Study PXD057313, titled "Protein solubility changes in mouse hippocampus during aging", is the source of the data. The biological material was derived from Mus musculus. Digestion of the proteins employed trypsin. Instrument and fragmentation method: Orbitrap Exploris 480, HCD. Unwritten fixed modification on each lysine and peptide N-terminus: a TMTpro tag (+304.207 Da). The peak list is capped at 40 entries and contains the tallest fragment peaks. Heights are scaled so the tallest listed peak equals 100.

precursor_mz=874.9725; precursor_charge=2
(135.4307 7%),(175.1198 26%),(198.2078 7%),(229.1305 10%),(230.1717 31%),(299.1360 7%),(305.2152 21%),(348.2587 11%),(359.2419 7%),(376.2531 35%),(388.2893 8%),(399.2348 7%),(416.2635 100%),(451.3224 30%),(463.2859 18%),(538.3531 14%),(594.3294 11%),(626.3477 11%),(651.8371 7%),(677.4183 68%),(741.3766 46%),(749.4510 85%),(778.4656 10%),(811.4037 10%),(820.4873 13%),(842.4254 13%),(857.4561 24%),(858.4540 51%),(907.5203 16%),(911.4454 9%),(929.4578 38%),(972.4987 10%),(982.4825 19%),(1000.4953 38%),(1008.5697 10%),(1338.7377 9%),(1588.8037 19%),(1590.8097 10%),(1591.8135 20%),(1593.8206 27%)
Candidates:
#1 ASYDTSAPNSK (0.99)
Mods: only the fixed ones
Precursor mass error: +3.8 ppm
Matched intensity: 49%
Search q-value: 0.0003
Organism: Mus musculus
Neutral mass: 1747.930 Da
Residues whose order the peaks leave open: P8-N9
Assignments:
- 299.1360: internal PNS
- 305.2152: intact tag
- 348.2587: a1
- 376.2531: b1
- 451.3224: y1
- 463.2859: b2
- 538.3531: y2
- 626.3477: b3
- 741.3766: b4
- 749.4510: y4
- 820.4873: y5
- 842.4254: b5
- 907.5203: y6
- 911.4454: b6-H2O
- 929.4578: b6
- 972.4987: a7
- 982.4825: b7-H2O
- 1000.4953: b7
- 1008.5697: y7